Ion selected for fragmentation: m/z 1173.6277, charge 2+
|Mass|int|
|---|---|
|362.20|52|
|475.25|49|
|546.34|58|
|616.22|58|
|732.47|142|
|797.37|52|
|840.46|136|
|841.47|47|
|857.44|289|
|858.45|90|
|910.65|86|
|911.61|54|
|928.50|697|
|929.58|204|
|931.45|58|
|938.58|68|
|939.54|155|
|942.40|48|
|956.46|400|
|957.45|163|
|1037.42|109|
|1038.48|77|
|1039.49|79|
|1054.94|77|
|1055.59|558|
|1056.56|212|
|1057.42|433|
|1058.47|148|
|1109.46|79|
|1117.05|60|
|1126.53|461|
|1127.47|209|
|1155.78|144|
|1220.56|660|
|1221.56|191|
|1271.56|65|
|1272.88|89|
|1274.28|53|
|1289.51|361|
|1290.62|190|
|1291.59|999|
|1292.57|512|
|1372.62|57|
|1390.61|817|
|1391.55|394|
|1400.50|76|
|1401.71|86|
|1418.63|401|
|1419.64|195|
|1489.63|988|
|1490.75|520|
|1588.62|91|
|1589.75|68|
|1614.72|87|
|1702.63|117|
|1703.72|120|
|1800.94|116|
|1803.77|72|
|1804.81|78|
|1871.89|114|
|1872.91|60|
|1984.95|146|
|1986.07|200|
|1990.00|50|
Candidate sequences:
- IKDWTNVVVAYEPVWAIGTGK (99%)
Calculated monoisotopic mass: 2345.2420 Da; Residues whose order the peaks leave open: K2-D3, P13-V14, G18-K21
Peak labels:
362.20	y_4
475.25	y_5
546.34	y_6
616.22	a_5
732.47	y_7
840.46	b_7-NH3
841.47	b_7-NH3 isotope
857.44	b_7
858.45	b_7 isotope
928.50	y_9
929.58	y_9 isotope
938.58	b_8-H2O
939.54	b_8-NH3
956.46	b_8
957.45	b_8 isotope
1037.42	b_9-H2O
1039.49	y_10-H2O
1055.59	b_9
1056.56	b_9 isotope
1057.42	y_10
1058.47	y_10 isotope
1109.46	b_10-NH3
1117.05	y_20++
1126.53	b_10
1127.47	b_10 isotope
1220.56	y_11
1221.56	y_11 isotope
1271.56	b_11-H2O
1289.51	b_11
1290.62	b_11 isotope
1291.59	y_12
1292.57	y_12 isotope
1372.62	y_13-H2O
1390.61	y_13
1391.55	y_13 isotope
1400.50	b_12-H2O
1401.71	b_12-NH3
1418.63	b_12
1419.64	b_12 isotope
1489.63	y_14
1490.75	y_14 isotope
1588.62	y_15
1589.75	y_15 isotope
1614.72	b_14
1702.63	y_16
1703.72	y_16 isotope
1800.94	b_15
1803.77	y_17
1804.81	y_17 isotope
1871.89	b_16
1872.91	b_16 isotope
1984.95	b_17
1986.07	b_17 isotope
1990.00	y_18

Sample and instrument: Sampled organism(s): Oryza sativa. Sample conditions: material: undifferentiated cultured cells; extract: tryptic digest. Digestion was done with trypsin. The mass spectrometer used for acquisition was LTQ Orbitrap. Low-resolution MS/MS; allow 0.5 m/z on fragment masses.